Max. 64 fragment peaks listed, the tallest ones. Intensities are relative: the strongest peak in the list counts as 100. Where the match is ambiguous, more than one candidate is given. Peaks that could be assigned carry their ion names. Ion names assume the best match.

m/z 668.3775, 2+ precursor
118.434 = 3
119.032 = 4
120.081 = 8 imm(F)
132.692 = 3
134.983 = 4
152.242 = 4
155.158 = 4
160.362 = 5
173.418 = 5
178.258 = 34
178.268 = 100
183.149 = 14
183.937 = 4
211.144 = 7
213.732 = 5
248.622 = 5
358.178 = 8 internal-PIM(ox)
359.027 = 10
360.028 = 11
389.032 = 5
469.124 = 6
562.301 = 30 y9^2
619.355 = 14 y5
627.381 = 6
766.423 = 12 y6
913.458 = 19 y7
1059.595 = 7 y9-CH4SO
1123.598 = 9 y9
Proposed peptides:
  VLPIM(ox)FPALYR [0.90]
Chemical formula: C65H102N14O14S
Precursor mass error: -1.2 ppm
Cleavages seen: 4 of 10
From protein: Serine/threonine-protein phosphatase 2A 56 kDa regulatory subunit (PPP2R5D, A0A2I3NBH7)
Position in protein: 442-452
Neutral mass: 1334.740 Da
Order not shown by the fragments: V1-L2, P3-I4, P7-R11

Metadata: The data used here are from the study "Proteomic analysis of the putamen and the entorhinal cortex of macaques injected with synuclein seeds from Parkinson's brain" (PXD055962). Sample conditions: organism: Papio (baboon). Proteolytic enzyme: trypsin. Instrument: Orbitrap Fusion Lumos; fragmentation: HCD.